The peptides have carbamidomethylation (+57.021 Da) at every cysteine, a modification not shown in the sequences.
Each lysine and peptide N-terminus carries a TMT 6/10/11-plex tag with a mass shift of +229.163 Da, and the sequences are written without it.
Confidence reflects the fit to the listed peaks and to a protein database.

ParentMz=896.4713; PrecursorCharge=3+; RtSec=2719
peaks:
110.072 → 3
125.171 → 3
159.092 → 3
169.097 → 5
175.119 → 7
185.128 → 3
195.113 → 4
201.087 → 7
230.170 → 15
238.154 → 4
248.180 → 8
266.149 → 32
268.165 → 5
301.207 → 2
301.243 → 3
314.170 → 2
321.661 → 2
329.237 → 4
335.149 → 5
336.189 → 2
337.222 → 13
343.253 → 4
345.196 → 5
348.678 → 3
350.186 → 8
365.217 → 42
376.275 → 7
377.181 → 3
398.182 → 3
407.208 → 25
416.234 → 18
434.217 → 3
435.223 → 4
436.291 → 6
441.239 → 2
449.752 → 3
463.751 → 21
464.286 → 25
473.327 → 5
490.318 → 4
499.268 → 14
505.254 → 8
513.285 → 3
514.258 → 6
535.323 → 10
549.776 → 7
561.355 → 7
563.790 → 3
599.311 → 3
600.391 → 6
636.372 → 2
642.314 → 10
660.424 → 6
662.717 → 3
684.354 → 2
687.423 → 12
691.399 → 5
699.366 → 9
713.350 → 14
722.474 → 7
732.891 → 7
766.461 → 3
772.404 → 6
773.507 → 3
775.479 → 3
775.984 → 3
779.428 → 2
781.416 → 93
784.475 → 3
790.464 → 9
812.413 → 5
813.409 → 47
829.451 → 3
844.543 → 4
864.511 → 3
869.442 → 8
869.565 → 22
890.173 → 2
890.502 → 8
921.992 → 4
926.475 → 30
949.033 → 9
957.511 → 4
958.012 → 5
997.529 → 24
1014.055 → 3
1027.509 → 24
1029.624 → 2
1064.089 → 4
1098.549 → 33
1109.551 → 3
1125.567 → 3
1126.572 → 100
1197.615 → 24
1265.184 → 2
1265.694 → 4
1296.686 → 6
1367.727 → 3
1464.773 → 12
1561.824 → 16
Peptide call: DAPWNIAEPPAVVATGGVAHAVCR [0.99]
Mods: only the fixed ones | Chemical formula: C116[13C]4H188N33[15N]O34S | Calculated monoisotopic mass: 2686.3852 Da | Precursor error: +2.5 ppm | Matched intensity: 67% | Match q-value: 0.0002 | Taxon: Oceanidesulfovibrio marinus | Order taken from the database: I6-A7, T15-G16
Identified fragments:
Imm-H 110.072
Imm-W 159.092
internal AP 169.097
y1 175.119
internal IA 185.128
internal PP 195.113
internal AE 201.087
cleaved tag 230.170
internal PPA 266.149
internal PAV 268.165
internal IAE 314.170
y5²⁺ 321.661
y2 335.149
b1 345.196
internal PPAV 365.217
internal PWN 398.182
b2 416.234
y3 434.217
y8²⁺ 435.223
internal PPAVV 464.286
y4 505.254
b3 513.285
y10²⁺ 514.258
internal PPAVVA 535.323
y11²⁺ 549.776
y12²⁺ 599.311
y5 642.314
b4 699.366
y6 713.350
y15²⁺ 732.891
y16-H2O²⁺ 772.404
y16²⁺ 781.416
y7 812.413
b5 813.409
y8 869.442
b7 997.529
y10 1027.509
y11 1098.549
b8-NH3 1109.551
b8 1126.572
y12 1197.615
y13 1296.686
y14 1367.727
y15 1464.773
y16 1561.824

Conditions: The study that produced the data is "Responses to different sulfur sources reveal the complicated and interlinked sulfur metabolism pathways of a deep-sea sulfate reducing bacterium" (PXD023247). The sample comes from Oceanidesulfovibrio marinus. The sample: run type: fraction series; strain: CS1; material: cells. Proteolysis was carried out with trypsin. Fragment spectra were generated by HCD and measured on Q Exactive Plus.